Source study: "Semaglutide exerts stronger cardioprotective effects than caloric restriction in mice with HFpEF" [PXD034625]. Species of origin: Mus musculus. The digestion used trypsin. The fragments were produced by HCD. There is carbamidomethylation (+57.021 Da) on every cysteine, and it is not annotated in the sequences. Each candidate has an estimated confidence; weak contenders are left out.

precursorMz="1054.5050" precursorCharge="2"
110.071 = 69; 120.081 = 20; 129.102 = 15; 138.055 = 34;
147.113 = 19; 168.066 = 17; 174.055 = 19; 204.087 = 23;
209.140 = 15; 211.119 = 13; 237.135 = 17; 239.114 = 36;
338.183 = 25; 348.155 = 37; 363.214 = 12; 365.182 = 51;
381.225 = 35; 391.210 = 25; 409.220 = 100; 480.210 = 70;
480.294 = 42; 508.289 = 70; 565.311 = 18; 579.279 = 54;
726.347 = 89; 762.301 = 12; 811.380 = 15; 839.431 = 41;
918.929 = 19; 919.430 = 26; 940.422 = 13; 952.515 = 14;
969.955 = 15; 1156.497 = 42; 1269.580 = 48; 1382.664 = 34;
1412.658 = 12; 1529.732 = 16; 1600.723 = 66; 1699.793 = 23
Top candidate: AVTHVGMDESEIIFVDW[Dioxidation]K
Match probability: 90%
Modified residues: dioxidation on W17; Elemental formula: C94H142N22O31S; Share of listed intensity explained: 90%; Backbone bonds with an ion: 14 of 17; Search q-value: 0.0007; Order taken from the database: A1-T3, S10-E11
Peaks accounted for: 409.220: b4; 726.347: y5; 508.289: b5; 480.210: y3; 110.071: imm H; 1600.723: y13; 579.279: y4; 365.182: y2; 1269.580: b12; 480.294: a5; 1156.497: b11; 839.431: y6; 348.155: y2-NH3; 239.114: internal-TH; 381.225: a4; 1382.664: b13; 919.430: y15²⁺ 13C; 338.183: internal-VTH; 391.210: b4-H2O; 1699.793: y14; 120.081: imm F; 918.929: y15²⁺; 147.113: y1; 565.311: b6; 237.135: internal-HV; 1529.732: b14; 811.380: b8; 209.140: internal-HV-CO; 129.102: y1-H2O; 952.515: y7; 940.422: b9; 211.119: internal-TH-CO; 1412.658: y11